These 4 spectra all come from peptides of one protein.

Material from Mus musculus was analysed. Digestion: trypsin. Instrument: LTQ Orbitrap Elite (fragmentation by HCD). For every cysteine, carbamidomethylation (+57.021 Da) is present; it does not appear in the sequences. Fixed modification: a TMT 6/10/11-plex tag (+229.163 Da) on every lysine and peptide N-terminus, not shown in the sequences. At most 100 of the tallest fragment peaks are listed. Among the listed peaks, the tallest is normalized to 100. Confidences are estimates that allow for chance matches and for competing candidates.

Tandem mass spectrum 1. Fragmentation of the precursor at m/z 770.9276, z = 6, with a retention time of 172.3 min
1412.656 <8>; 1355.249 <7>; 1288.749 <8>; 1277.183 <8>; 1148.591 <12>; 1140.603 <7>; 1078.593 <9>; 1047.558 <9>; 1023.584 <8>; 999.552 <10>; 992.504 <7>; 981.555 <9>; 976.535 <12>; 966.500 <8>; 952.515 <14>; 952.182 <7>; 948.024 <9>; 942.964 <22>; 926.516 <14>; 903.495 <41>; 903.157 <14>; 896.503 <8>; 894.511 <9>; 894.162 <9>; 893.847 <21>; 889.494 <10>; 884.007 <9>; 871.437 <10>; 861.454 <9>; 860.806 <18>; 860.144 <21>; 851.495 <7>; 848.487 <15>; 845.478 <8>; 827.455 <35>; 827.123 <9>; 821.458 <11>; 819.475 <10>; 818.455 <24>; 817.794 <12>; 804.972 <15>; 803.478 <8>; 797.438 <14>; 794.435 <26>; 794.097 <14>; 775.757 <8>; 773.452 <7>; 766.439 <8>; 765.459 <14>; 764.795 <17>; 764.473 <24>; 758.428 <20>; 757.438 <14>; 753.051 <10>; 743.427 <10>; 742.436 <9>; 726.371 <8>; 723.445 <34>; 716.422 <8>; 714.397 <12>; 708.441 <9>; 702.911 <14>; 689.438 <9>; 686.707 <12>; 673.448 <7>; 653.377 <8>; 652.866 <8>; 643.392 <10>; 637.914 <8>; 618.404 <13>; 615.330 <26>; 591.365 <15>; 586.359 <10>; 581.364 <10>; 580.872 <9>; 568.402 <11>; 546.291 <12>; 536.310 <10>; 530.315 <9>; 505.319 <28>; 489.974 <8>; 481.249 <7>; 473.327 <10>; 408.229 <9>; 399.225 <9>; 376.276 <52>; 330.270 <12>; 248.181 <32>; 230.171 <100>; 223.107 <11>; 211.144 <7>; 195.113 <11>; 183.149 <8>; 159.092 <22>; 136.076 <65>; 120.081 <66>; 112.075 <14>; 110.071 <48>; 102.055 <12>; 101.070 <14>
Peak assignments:
101.070  immonium Q
102.055  immonium E
110.071  immonium H
120.081  immonium F
136.076  immonium Y
230.171  intact tag
376.276  y1
505.319  y2
568.402  internal PKL
580.872  y6++
615.330  b4
618.404  y3
689.438  y4
714.397  b5
723.445  y9++
794.097  b18+++
794.435  b18+++ isotope
797.438  b6-H2O
803.478  y5
804.972  y10++
827.123  b19+++
848.487  y11++
860.144  b20+++
884.007  y12++
903.157  b21+++
903.495  b21+++ isotope
952.182  b22+++
952.515  b22+++ isotope
1148.591  b9
First choice: QAGEVTFADAHRPKLNEGVVEFASYGDLKNAIEK
Posterior probability: 0.99

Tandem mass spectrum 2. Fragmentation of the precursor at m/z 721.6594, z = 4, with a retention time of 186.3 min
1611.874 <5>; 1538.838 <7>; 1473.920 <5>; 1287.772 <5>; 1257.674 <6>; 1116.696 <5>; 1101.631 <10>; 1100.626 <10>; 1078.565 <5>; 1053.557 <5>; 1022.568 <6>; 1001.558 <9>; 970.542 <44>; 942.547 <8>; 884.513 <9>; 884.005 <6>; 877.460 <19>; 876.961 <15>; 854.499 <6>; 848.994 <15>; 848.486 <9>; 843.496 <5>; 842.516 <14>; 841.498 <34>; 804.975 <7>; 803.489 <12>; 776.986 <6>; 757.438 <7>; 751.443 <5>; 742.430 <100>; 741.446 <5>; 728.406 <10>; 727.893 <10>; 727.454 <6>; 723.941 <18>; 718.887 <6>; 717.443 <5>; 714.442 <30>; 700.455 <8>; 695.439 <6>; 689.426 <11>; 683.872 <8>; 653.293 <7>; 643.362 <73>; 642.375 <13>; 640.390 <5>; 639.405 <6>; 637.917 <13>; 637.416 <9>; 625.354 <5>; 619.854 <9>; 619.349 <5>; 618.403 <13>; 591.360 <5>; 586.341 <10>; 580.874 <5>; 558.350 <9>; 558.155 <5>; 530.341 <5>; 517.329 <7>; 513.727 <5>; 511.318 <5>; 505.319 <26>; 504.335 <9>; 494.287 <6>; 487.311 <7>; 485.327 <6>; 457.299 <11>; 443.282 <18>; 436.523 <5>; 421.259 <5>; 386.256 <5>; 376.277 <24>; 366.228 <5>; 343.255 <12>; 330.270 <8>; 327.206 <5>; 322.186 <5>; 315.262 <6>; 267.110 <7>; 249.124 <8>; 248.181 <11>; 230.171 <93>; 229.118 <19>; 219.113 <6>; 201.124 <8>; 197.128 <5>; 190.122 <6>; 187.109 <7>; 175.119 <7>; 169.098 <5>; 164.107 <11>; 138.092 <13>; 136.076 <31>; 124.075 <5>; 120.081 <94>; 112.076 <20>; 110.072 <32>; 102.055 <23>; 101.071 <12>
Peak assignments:
102.055  immonium E
120.081  immonium F
136.076  immonium Y
201.124  internal VE-CO
219.113  internal FA
229.118  internal VE
230.171  intact tag
315.262  a1
343.255  b1
376.277  y1
457.299  b2
487.311  y2-H2O
505.319  y2
558.350  a3
580.874  y6++
586.341  b3
618.403  y3
625.354  b4-H2O
637.416  y7++
637.917  y7++ isotope
643.362  b4
714.442  y9-H2O++
742.430  b5
803.489  y5
804.975  y10++
841.498  b6
848.486  y11++
848.994  y11++ isotope
884.005  y12++
884.513  y12++ isotope
942.547  a7
970.542  b7
1257.674  b10-H2O
First choice: LNEGVVEFASYGDLKNAIEK
Posterior probability: 0.99

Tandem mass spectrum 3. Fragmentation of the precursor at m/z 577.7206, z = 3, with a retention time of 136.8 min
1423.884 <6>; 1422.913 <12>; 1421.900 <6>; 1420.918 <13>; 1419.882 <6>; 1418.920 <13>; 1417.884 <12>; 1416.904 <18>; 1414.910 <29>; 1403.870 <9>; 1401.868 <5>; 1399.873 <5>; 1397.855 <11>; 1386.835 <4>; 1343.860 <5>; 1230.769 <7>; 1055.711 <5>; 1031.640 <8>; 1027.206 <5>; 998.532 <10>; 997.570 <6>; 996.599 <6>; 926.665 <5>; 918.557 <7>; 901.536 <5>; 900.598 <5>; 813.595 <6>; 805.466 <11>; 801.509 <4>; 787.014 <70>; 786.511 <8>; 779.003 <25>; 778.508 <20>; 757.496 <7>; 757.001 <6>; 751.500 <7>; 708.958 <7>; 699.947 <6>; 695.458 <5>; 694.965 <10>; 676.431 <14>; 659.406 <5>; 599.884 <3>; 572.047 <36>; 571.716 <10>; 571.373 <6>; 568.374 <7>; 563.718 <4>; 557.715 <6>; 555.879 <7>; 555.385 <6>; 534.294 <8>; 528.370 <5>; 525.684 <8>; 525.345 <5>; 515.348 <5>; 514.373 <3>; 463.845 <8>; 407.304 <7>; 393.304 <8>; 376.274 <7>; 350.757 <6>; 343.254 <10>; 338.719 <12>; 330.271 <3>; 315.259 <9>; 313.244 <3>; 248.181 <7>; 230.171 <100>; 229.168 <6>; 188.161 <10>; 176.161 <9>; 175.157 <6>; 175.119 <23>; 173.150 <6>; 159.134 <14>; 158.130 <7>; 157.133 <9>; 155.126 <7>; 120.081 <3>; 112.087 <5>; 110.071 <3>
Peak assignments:
112.087  immonium R-NH3
175.119  y1
230.171  intact tag
315.259  a1
338.719  y4++
343.254  b1
350.757  b2++
407.304  b3++
463.845  b4++
515.348  y2-NH3
528.370  b5++
571.716  precursor-H2O+++
572.047  precursor-NH3+++
659.406  y4-NH3
676.431  y4
694.965  y8++
805.466  y5
813.595  b3
901.536  y6-NH3
918.557  y6
926.665  b4
1031.640  y7
1055.711  b5
First choice: IKLIEGSKR
Posterior probability: 0.99

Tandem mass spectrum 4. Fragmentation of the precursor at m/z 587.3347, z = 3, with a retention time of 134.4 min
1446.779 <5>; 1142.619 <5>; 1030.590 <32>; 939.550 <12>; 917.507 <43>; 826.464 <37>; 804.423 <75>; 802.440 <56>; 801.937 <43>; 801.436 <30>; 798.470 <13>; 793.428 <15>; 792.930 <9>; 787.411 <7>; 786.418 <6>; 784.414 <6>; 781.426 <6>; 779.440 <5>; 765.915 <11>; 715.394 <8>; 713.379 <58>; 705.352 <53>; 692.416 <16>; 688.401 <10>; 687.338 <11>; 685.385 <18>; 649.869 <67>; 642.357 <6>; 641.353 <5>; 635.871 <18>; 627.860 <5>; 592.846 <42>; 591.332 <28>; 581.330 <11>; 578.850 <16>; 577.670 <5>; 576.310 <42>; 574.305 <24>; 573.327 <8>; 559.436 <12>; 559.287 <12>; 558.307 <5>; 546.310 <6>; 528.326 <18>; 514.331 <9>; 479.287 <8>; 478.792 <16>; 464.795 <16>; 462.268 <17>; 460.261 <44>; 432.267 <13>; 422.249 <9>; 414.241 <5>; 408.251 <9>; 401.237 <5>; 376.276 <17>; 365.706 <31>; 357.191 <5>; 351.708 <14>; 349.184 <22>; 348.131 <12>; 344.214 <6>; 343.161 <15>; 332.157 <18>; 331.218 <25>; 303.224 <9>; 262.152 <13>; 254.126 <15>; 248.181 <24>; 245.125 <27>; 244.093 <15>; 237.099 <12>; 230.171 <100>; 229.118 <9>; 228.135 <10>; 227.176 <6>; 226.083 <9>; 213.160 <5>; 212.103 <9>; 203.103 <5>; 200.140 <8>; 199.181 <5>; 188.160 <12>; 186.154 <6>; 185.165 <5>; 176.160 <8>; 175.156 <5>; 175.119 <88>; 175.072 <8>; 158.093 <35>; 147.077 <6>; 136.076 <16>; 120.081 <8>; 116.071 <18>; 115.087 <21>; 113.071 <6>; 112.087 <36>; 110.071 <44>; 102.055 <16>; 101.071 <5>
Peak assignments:
102.055  immonium E
112.087  immonium R-NH3
147.077  internal SS-CO
158.093  y1-NH3
175.072  internal SS
175.119  y1
185.165  internal IV-CO
199.181  internal LI-CO
200.140  internal NL-CO
213.160  internal IV
226.083  internal EN-H2O
227.176  internal LI
228.135  internal NL
229.118  internal VE
230.171  intact tag
244.093  internal EN
245.125  y2-NH3
262.152  y2
303.224  a1
331.218  b1
332.157  y3-NH3
343.161  internal VEN
349.184  y3
357.191  b4-NH3++
365.706  b4++
422.249  b5++
432.267  a2
460.261  b2
462.268  y4
478.792  b6++
528.326  b7++
546.310  a3
558.307  y5-H2O
559.287  y5-NH3
574.305  b3
576.310  y5
581.330  precursor-H2O+++
592.846  b8++
641.353  b9-NH3++
642.357  y11-NH3++
649.869  b9++
687.338  y6-H2O
705.352  y6
713.379  b4-NH3
715.394  y12++
786.418  y7-H2O
804.423  y7
826.464  b5-NH3
917.507  y8
939.550  b6-NH3
1030.590  y9
First choice: TENRLIVENLSSR
Posterior probability: 0.99

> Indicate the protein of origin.
Serine/arginine-rich splicing factor 5 (Srsf5, O35326).

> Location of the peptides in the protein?
TENRLIVENLSSR (106-118), QAGEVTFADAHRPKLNEGVVEFASYGDLKNAIEK (130-163), LNEGVVEFASYGDLKNAIEK (144-163), IKLIEGSKR (174-182).

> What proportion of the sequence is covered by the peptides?
The protein has 269 residues and they cover 56 of them (21%).